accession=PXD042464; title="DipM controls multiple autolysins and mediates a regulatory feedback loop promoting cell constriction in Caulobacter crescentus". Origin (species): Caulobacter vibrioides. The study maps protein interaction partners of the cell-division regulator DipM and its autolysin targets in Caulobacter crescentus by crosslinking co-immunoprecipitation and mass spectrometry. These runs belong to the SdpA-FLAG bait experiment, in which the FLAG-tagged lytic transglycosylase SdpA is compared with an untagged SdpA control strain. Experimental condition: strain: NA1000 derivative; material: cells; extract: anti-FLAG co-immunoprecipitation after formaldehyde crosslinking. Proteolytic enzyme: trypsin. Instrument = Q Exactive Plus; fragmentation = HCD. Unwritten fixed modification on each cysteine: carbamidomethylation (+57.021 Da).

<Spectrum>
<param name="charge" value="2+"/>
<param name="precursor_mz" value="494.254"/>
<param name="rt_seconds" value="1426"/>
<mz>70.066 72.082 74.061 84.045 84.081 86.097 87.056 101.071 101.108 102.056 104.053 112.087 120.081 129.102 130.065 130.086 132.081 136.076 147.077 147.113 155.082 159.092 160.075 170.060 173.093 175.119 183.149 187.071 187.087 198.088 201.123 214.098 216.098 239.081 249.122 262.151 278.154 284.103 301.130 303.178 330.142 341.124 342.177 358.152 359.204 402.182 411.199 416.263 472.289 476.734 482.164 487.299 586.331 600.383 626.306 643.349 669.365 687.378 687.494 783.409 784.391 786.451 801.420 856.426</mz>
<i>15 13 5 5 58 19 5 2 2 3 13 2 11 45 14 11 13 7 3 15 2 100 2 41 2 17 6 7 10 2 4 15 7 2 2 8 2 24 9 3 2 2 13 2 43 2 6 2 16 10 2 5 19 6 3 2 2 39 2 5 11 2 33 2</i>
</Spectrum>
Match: WNTNLPSR
Estimated confidence: 0.99
Mods: none | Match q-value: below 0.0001 | Protein match: L-lysine 6-oxidase (CCNA_00591, A0A0H3C436) | Location: 375-382 | Order not fixed by the main ion series: none
Fragment assignments: 159.092: immonium W, 359.204: y3, 687.378: y6, 801.420: y7, 284.103: b2-NH3, 86.097: immonium L/I, 586.331: y5, 175.119: y1, 472.289: y4, 70.066: immonium P, 342.177: y3-NH3, 784.391: y7-NH3, 301.130: b2, 262.151: y2, 216.098: internal NT, 87.056: immonium N, 783.409: y7-H2O, 74.061: immonium T, 112.087: immonium R-NH3, 198.088: internal NT-H2O, 669.365: y6-H2O, 330.142: internal NTN